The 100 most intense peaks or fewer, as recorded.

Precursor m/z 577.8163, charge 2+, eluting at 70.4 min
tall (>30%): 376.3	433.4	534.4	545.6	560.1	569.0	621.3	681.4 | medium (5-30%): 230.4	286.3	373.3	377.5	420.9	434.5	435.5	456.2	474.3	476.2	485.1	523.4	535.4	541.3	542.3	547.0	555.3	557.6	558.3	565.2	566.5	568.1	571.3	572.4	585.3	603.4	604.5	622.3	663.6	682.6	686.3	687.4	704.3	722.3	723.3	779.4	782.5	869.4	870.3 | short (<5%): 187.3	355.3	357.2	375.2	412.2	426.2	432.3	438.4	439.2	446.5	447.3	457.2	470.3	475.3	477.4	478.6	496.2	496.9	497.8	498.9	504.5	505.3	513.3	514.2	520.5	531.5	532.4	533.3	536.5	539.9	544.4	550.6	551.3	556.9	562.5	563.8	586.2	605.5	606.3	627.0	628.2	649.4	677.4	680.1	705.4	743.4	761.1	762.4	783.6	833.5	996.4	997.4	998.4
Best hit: GEVSTFTGK(tmt) (99%)
PTMs: a TMT 6/10/11-plex tag on K9
Mass error: -0.1 ppm
Backbone bonds with an ion: 7 of 8
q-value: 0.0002
Residues whose order the peaks leave open: G1-E2
Fragment assignments: b4 373.3, y1 376.3, y2 433.4, y2 13C 434.5, b5-H2O 456.2, b5-H2O 13C 457.2, b5 474.3, b5 13C 475.3, y7++ 485.1, y3 534.4, y3 13C 535.4, p-H2O++ 569.0, b6-H2O 603.4, b6-H2O 13C 604.5, b6 621.3, b6 13C 622.3, y4 681.4, y4 13C 682.6, b7-H2O 704.3, b7-H2O 13C 705.4, b7 722.3, b7 13C 723.3, b8 779.4, y5 782.5, y5 13C 783.6, y6 869.4, y6 13C 870.3

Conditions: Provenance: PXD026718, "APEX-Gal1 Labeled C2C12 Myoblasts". Taxonomy: Mus musculus. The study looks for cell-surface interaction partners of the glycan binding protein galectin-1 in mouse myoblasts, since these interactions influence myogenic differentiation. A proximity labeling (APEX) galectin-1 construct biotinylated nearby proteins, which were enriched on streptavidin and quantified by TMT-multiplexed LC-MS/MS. Sample details: strain: C2C12; material: myoblast cells; treatment: APEX-galectin-1 proximity labeling; extract: streptavidin enrichment of biotinylated proteins. The proteins had been digested by trypsin. Note that the data were acquired on Orbitrap Fusion with CID fragmentation. Low-resolution MS/MS; allow 0.5 m/z on fragment masses.